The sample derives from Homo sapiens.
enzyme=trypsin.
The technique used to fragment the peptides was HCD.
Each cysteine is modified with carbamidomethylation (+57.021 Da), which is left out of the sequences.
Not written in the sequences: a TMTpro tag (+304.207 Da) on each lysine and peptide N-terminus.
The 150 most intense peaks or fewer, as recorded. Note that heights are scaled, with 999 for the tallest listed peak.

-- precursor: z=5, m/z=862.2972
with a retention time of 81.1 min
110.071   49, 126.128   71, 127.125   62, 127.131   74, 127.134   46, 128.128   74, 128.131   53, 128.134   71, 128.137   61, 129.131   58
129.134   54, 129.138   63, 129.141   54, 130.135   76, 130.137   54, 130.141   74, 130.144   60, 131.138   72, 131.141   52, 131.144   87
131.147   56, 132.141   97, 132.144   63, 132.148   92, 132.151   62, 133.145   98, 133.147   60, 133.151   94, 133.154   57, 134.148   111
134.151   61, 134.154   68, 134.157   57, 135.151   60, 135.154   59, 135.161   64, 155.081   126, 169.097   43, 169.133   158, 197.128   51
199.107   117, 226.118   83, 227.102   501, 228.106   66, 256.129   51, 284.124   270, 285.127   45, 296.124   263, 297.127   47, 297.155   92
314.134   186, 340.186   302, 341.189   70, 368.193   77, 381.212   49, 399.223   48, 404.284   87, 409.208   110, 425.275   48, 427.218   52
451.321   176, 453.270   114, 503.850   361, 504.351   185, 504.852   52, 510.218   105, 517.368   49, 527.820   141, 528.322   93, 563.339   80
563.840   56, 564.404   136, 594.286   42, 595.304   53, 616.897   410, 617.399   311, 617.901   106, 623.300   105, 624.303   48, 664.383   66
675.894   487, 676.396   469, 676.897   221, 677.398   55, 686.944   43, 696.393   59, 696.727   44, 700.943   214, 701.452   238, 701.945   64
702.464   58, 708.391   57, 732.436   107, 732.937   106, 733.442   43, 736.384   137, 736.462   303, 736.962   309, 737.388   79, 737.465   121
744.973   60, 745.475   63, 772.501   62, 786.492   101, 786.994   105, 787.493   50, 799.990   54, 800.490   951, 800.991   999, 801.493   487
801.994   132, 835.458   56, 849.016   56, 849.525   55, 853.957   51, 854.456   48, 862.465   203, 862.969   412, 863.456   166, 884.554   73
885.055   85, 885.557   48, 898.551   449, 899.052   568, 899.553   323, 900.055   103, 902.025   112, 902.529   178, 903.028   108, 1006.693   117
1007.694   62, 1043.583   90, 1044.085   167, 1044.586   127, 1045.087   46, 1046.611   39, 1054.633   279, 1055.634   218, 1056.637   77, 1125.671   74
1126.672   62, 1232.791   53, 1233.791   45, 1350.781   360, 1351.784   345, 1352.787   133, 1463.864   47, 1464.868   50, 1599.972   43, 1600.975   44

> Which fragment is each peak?
451.321 [y1 +K]; 564.404 [y2 +L]; 772.501 [y4 +AH]; 1054.633 [y7 +PAN]; 527.820 [y7²⁺]; 1125.671 [y8 +A]; 563.339 [y8²⁺]; 1350.781 [y10 +PQ]; 675.894 [y10²⁺]; 1463.864 [y11 +L]; 732.436 [y11²⁺]; 902.025 [y14²⁺ +PEI]; 1043.583 [y17²⁺ +PGE]; 404.284 [b1 +V]; 517.368 [b2 +L]; 1006.693 [b4 +GK]; 503.850 [b4²⁺]; 1232.791 [b6 +PE]; 616.897 [b6²⁺]; 700.943 [b8²⁺ +PA]; 736.462 [b9²⁺ +A]; 1599.972 [b10 +Q]; 800.490 [b10²⁺]; 849.016 [b11²⁺ +P]; 898.551 [b12²⁺ +V]; 155.081 [PG internal]; 169.097 [PA internal]; 169.133 [PV-CO internal]; 197.128 [PV internal]; 199.107 [PE-CO internal]; 226.118 [QP internal]; 227.102 [PE internal]; 284.124 [PGE internal]; 296.124 [PES-H2O internal]; 297.155 [AQP internal]; 314.134 [PES internal]; 340.186 [PEI internal]; 368.193 [PAAQ internal]; 427.218 [PESL internal]; 453.270 [PEIL internal]; 510.218 [PGEPE internal]; 594.286 [PEPAAQ internal]; 623.300 [PGEPEI internal]; 110.071 [immonium H]; 126.128 [reporter ion]; 127.125 [reporter ion]; 127.131 [reporter ion]; 127.134 [reporter ion]; 128.128 [reporter ion]; 128.131 [reporter ion]; 128.134 [reporter ion]; 128.137 [reporter ion]; 129.131 [reporter ion]; 129.134 [reporter ion]; 129.138 [reporter ion]; 129.141 [reporter ion]; 130.135 [reporter ion]; 130.137 [reporter ion]; 130.141 [reporter ion]; 130.144 [reporter ion]; 131.138 [reporter ion]; 131.141 [reporter ion]; 131.144 [reporter ion]; 131.147 [reporter ion]; 132.141 [reporter ion]; 132.144 [reporter ion]; 132.148 [reporter ion]; 132.151 [reporter ion]; 133.145 [reporter ion]; 133.147 [reporter ion]; 133.151 [reporter ion]; 133.154 [reporter ion]; 134.148 [reporter ion]; 134.151 [reporter ion]; 134.154 [reporter ion]; 134.157 [reporter ion]; 135.151 [reporter ion]; 135.154 [reporter ion]; 135.161 [reporter ion]; 228.106 [PE internal 13C]; 285.127 [PGE internal 13C]; 297.127 [PES-H2O internal 13C]; 341.189 [PEI internal 13C]; 504.351 [b4²⁺ 13C]; 504.852 [b4²⁺ 13C2]; 528.322 [y7²⁺ 13C]; 563.840 [y8²⁺ 13C]; 617.399 [b6²⁺ 13C]; 617.901 [b6²⁺ 13C2]; 624.303 [PGEPEI internal 13C]; 676.396 [y10²⁺ 13C]; 676.897 [y10²⁺ 13C2]; 677.398 [y10²⁺ 13C3]; 732.937 [y11²⁺ 13C]; 733.442 [y11²⁺ 13C2]; 736.962 [b9²⁺ 13C]; 737.465 [b9²⁺ 13C2]; 800.991 [b10²⁺ 13C]; 801.493 [b10²⁺ 13C2]; 801.994 [b10²⁺ 13C3]; 849.525 [b11²⁺ 13C]; 899.052 [b12²⁺ 13C]; 899.553 [b12²⁺ 13C2]; 900.055 [b12²⁺ 13C3]; 902.529 [y14²⁺ 13C]; 903.028 [y14²⁺ 13C2]; 1007.694 [b4 13C]; 1044.085 [y17²⁺ 13C]; 1044.586 [y17²⁺ 13C2]; 1045.087 [y17²⁺ 13C3]; 1055.634 [y7 13C]; 1056.637 [y7 13C2]; 1126.672 [y8 13C]; 1233.791 [b6 13C]; 1351.784 [y10 13C]; 1352.787 [y10 13C2]; 1464.868 [y11 13C]; 1600.975 [b10 13C]

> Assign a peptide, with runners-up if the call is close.
VLGKPEPAAQPVPESLPGEPEILPQAPANAHLK
Assignment confidence: almost certain, 99%
Could also be: none close

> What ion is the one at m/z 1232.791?
m/z: 1232.791 | Ion: b6 | Description: the first 6 residues (VLGKPE), charge 1+